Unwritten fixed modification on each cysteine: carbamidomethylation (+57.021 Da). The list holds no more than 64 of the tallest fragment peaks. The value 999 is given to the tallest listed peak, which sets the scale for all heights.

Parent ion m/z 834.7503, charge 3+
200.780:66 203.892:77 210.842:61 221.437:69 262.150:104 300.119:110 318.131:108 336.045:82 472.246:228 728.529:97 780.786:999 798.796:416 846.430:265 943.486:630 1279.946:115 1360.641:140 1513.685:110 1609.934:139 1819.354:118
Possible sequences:
  STEVDVNGVQLTTTNPPAISSESR (confidence 60%)
Neutral mass: 2501.229 Da
What each peak is:
200.780 66 ?
203.892 77 ?
210.842 61 ?
221.437 69 ?
262.150 104 y2
300.119 110 b3-H2O
318.131 108 b3
336.045 82 ?
472.246 228 y9(2+)
728.529 97 ?
780.786 999 ?
798.796 416 ?
846.430 265 y8
943.486 630 y9
1279.946 115 ?
1360.641 140 ?
1513.685 110 ?
1609.934 139 ?
1819.354 118 ?

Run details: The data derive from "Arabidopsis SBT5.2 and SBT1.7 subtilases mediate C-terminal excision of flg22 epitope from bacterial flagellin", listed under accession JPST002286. Sample details: organism: Arabidopsis thaliana; strain: Columbia; material: native 2D gel piece of submerged culture medium; genotype: wild type; medium: B5 liquid medium with 1% sucrose; extract: in-gel Lys-C/trypsin digest. The digest was prepared with trypsin. Data were collected with HCD fragmentation on Q Exactive.